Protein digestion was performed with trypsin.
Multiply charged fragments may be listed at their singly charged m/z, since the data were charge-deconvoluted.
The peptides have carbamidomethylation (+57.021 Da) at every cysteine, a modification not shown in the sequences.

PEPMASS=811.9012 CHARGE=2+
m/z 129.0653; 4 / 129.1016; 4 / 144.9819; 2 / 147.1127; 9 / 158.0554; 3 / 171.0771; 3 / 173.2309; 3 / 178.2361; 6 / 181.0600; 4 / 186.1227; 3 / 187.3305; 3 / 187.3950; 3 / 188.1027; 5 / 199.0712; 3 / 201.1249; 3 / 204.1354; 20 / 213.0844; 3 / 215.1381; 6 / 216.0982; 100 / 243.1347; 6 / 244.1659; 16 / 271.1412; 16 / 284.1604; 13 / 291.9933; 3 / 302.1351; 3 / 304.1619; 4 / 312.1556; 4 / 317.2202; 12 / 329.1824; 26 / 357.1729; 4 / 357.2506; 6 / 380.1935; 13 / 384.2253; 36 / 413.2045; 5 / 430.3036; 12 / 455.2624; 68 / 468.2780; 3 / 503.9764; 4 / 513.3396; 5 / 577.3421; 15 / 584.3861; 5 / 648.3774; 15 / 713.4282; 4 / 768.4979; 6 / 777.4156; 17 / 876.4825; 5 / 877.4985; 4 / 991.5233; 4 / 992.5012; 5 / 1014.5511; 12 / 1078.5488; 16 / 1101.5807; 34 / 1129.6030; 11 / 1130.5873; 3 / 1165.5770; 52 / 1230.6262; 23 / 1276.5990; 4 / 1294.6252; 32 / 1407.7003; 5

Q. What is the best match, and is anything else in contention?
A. TNLESSDVEAM[+15.9949]LLGK
Est. probability: 99%
Competing matches: nothing close

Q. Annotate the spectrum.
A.
m/z 129.10: y1-H2O
m/z 147.11: y1
m/z 186.12: y2-H2O
m/z 188.10: a2
m/z 199.07: b2-NH3
m/z 204.14: y2
m/z 215.14: int(LE-CO)
m/z 216.10: b2
m/z 243.13: int(LE)
m/z 302.14: int(SDV)
m/z 312.16: b3-NH3
m/z 317.22: y3
m/z 329.18: b3
m/z 430.30: y4
m/z 513.34: y5-CH4SO
m/z 577.34: y5
m/z 648.38: y6
m/z 777.42: y7
m/z 876.48: y8
m/z 991.52: y9
m/z 1014.55: y10-CH4SO
m/z 1078.55: y10
m/z 1101.58: y11-CH4SO
m/z 1165.58: y11
m/z 1230.63: y12-CH4SO
m/z 1276.60: y12-H2O
m/z 1294.63: y12
m/z 1407.70: y13

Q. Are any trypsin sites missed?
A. No missed sites.